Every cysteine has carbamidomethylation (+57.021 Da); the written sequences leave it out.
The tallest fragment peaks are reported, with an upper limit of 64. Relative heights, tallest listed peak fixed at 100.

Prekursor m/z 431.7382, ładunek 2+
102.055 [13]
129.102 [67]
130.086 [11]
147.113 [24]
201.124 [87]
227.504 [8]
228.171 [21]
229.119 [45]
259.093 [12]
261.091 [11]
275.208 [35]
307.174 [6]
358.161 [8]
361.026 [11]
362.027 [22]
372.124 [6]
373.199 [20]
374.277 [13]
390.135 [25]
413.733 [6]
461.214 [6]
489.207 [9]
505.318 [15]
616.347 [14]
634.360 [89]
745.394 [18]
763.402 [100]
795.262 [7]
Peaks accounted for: 763.402 [y6] | 634.360 [y5] | 201.124 [a2] | 129.102 [y1-18] | 229.119 [b2] | 275.208 [y2] | 390.135 [internal EEM] | 147.113 [y1] | 228.171 [internal VK] | 373.199 [y6-18^2+] | 745.394 [y6-18] | 505.318 [y4] | 616.347 [y5-18] | 374.277 [y3] | 102.055 [Imm-E] | 259.093 [internal EE] | 130.086 [y1-17] | 261.091 [internal EM] | 489.207 [b4] | 358.161 [b3] | 372.124 [internal EEM-18]
Putative peptide: VEEMVKK
Conf.: firm, 99%
Next best: none
Calculated monoisotopic mass: 861.4630 Da
Backbone bonds with an ion: 6 of 6
Stretches of unproven order: none

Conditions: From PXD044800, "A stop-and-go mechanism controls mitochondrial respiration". The sample analysed here came from Saccharomyces cerevisiae. Cleaved with trypsin. MS used: Orbitrap Exploris 480.